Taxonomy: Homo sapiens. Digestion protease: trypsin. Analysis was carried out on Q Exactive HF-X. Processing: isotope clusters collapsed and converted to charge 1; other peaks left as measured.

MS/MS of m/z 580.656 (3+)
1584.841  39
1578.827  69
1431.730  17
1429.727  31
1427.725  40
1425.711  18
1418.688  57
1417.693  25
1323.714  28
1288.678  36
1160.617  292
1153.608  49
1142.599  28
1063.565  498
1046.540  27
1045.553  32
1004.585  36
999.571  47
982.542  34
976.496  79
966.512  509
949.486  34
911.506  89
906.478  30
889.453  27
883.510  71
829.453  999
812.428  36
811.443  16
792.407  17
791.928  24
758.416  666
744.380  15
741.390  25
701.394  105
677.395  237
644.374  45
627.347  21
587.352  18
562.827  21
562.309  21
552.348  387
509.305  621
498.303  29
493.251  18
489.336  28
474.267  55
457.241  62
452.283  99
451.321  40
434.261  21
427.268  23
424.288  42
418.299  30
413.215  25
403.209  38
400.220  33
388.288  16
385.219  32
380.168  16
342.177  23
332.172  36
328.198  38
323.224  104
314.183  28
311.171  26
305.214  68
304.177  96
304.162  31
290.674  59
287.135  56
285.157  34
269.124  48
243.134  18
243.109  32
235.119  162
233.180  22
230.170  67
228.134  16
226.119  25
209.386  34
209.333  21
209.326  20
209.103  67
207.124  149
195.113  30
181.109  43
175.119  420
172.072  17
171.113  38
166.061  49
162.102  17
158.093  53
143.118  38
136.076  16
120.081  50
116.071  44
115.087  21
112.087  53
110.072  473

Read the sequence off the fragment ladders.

The neutral mass of the precursor (m/z 580.656, 3+) is 1738.946 Da.

Beginning at water plus a proton (19.018), read the y ions from the C-terminus:
y1 175.119: +156.101 = R
y2 304.162: +129.043 = E
y4 474.267: +170.105 = a gap that may be A + V, or G + L/I (this step gives no order)
y5 587.352: +113.085 = L/I
y6 644.374: +57.022 = G
y7 701.394: +57.020 = G
y8 758.416: +57.022 = G
y9 829.453: +71.037 = A
y10 966.512: +137.059 = H
y11 1063.565: +97.053 = P
y12 1160.617: +97.052 = P
y ion 1288.678: +128.061 = a gap that may be Q, or A + G (this step gives no order)
Remainder from the last y ion to MH+: 451.28 = F with the terminal +304.21

b ions in order from the N-terminus, measured from a proton (1.007):
b1 452.283: +451.276 = F with the terminal +304.21
b2 509.305: +57.022 = G
b4 677.395: +168.090 = a gap that may be A + P (this step gives no order)
b6 911.506: +234.111 = a gap that may be A + Y, or F + S, or H + P (this step gives no order)
b7 982.542: +71.036 = A
b ion 1153.608: +171.066 = a gap that may be G + N (this step gives no order)
b ion 1323.714: +170.106 = a gap that may be A + V, or G + L/I (this step gives no order)
From the last b ion up to MH+ less water: 398.23 = a gap of unknown composition

Between the cleavages of b 509.305 and y 1160.617, by the precursor mass: 71.04 = A
Between the cleavages of b 1323.714 and y 474.267, by the precursor mass: 57.02 = G
Between the cleavages of b 1323.714 and y 304.162, by the precursor mass: 113.08 = L/I

The peptide that matches is [TMTpro]-FGAPPHAGGGIGLER, with a calculated mass of 1738.944 Da. The steps do not tell L from I, so the letters chosen there are not shown by the ladders.

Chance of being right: 0.99
Peak labels:
- 829.453: y9
- 758.416: y8
- 509.305: b2
- 966.512: y10
- 1063.565: y11
- 110.072: immonium H
- 175.119: y1
- 552.348: a3
- 1160.617: y12
- 677.395: b4
- 235.119: PH internal
- 207.124: PH-CO internal
- 701.394: y7
- 452.283: b1
- 911.506: b6
- 883.510: a6
- 305.214: intact tag
- 209.103: HA internal
- 457.241: y4-NH3
- 287.135: y2-NH3
- 474.267: y4
- 158.093: y1-NH3
- 112.087: immonium R-NH3
- 120.081: immonium F
- 1153.608: b10
- 644.374: y6
- 181.109: HA-CO internal
- 424.288: a1
- 143.118: GI-CO internal
- 171.113: GI internal
- 403.209: APPH internal
- 1288.678: y14
- 812.428: y9-NH3
- 332.172: PPH internal
- 285.157: GGGI internal
- 949.486: y10-NH3
- 982.542: b7
- 400.220: y3-NH3
- 1045.553: y11-H2O
- 243.109: AGGG internal
- 304.162: y2
- 195.113: PP internal
- 1142.599: y12-H2O
- 1323.714: b12
- 1046.540: y11-NH3
- 226.119: GAP internal
- 741.390: y8-NH3
- 627.347: y6-NH3
- 587.352: y5
- 243.134: LE internal
- 172.072: GGG internal
- 811.443: y9-H2O
- 228.134: GGI internal